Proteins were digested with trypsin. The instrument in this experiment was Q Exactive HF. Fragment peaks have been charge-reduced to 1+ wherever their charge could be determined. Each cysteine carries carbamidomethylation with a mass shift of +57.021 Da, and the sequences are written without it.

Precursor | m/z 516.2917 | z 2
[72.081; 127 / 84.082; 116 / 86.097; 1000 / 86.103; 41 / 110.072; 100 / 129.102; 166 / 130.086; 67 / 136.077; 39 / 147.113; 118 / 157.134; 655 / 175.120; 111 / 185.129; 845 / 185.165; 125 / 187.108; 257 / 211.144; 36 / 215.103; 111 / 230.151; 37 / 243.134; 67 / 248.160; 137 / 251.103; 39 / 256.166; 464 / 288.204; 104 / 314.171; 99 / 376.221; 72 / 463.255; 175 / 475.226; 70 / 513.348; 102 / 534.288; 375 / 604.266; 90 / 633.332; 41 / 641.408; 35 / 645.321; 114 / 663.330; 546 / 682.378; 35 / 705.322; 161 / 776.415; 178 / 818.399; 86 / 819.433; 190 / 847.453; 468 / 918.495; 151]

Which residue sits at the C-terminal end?
K = lysine.

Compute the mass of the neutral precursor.
Subtract 1.00728 from the m/z and multiply the result by 2: 1030.569 Da.

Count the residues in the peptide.
The peptide is 10 residues long.

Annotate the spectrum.
y1: 147.113
y2: 248.160
y3: 376.221
y4: 463.255
y5: 534.288
y6: 663.330
y7: 776.415
y8: 847.453
y9: 918.495
b2: 185.129
b3: 256.166
y1-H2O: 129.102
y1-NH3: 130.086
y2-H2O: 230.151
y6-H2O: 645.321
a2: 157.134
int LE: 243.134
int ALE: 314.171
K-NH3 immonium: 84.082
L/I immonium: 86.097

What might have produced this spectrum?
LAALEASQTK (prob. 0.99)